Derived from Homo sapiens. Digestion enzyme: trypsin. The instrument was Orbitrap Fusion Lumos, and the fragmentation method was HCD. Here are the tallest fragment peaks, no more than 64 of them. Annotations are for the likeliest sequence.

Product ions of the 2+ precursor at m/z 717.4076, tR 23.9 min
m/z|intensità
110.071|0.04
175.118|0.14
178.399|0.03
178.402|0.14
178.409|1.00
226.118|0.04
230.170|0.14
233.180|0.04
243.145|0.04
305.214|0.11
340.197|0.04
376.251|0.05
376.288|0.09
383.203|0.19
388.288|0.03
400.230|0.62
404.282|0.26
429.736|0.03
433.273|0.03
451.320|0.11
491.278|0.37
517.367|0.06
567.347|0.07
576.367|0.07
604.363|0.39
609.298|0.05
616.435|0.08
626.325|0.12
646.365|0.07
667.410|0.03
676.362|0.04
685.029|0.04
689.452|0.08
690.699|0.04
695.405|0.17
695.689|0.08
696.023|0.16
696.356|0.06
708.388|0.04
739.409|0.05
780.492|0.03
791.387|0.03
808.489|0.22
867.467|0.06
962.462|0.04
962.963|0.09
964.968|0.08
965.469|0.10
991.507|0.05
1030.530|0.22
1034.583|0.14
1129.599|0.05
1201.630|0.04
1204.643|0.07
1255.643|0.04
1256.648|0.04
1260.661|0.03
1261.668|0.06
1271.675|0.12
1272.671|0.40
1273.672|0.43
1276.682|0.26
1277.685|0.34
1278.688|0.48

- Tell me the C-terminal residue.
  Arginine, written R.

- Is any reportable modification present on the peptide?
  Yes - a TMTpro tag on the N-terminus.

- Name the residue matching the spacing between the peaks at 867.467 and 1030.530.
  The difference is 163.063, which corresponds to tyrosine (Y), residue mass 163.063.

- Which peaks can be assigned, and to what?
  175.118 y1 +R, 400.230 y4 +PGA, 626.325 y6 +PE, 739.409 y7 +L, 867.467 y8 +Q, 1030.530 y9 +Y, 404.282 b1 +(+304.21)-V, 567.347 b2 +Y, 695.405 b3 +Q, 808.489 b4 +L, 1034.583 b6 +PE, 383.203 y4-NH3, 609.298 y6-NH3, 376.288 a1, 667.410 a3, 780.492 a4, 226.118 int(PGA), 305.214 cleaved tag

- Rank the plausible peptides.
  (+304.21)-VYQLPEPGAR (very strong, 99%)

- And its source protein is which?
  Kelch-like protein 26 (KLHL26, Q53HC5), residues 330 to 339.